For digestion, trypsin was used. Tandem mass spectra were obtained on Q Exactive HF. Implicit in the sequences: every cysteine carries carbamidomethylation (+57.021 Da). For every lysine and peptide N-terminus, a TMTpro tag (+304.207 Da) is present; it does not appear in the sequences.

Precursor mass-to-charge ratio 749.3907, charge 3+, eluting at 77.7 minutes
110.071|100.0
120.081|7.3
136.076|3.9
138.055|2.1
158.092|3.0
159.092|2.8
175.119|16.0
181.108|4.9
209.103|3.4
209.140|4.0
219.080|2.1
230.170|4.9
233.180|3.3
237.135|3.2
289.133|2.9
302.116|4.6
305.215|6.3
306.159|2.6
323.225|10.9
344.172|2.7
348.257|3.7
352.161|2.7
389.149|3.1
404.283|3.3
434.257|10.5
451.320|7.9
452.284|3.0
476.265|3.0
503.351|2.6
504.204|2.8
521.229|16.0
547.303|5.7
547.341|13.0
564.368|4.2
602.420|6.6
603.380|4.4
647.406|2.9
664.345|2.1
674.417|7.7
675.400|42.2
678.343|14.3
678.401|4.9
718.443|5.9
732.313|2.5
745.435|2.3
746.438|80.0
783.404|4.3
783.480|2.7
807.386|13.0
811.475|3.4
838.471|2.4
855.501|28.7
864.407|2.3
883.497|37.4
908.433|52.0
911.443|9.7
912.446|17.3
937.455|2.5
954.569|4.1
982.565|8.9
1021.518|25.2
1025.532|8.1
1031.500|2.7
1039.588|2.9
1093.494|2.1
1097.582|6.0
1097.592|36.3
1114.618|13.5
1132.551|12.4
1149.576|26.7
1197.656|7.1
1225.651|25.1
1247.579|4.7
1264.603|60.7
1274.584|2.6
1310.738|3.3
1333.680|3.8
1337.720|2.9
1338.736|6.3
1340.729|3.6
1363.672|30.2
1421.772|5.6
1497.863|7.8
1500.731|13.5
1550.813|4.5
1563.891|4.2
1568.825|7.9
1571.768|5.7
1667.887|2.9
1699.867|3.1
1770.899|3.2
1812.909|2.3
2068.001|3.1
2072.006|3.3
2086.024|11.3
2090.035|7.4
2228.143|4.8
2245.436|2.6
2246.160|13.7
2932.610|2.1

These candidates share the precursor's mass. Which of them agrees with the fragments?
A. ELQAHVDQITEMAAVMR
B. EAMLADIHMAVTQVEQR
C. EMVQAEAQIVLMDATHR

ELQAHVDQITEMAAVMR, labeled A. For the b and y ions, the match counts are 26 for A, 4 for B and 4 for C.

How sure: very strong, 99%
Peak labels: y1 (175.12), y2 (306.16), y4 (476.27), y5 (547.30), y6 (678.34), y7 (807.39), y8 (908.43), y9 (1021.52), y10 (1149.58), y11 (1264.60), y12 (1363.67), y13 (1500.73), y14 (1571.77), y16 (1812.91), b1 (434.26), b2 (547.34), b3 (675.40), b4 (746.44), b5 (883.50), b6 (982.57), b7 (1097.59), b8 (1225.65), b9 (1338.74), b11 (1568.83), b12 (1699.87), b13 (1770.90), y1-NH3 (158.09), y2-NH3 (289.13), y10-NH3 (1132.55), y11-NH3 (1247.58), b10-H2O (1421.77), b11-H2O (1550.81), a3 (647.41), a4 (718.44), a5 (855.50), a6 (954.57), a8 (1197.66), a9 (1310.74), p (2246.16), internal AH-CO (181.11), internal AH (209.10), internal HV-CO (209.14), internal HV (237.14), internal HVD (352.16), immonium H (110.07), cleaved tag (305.22)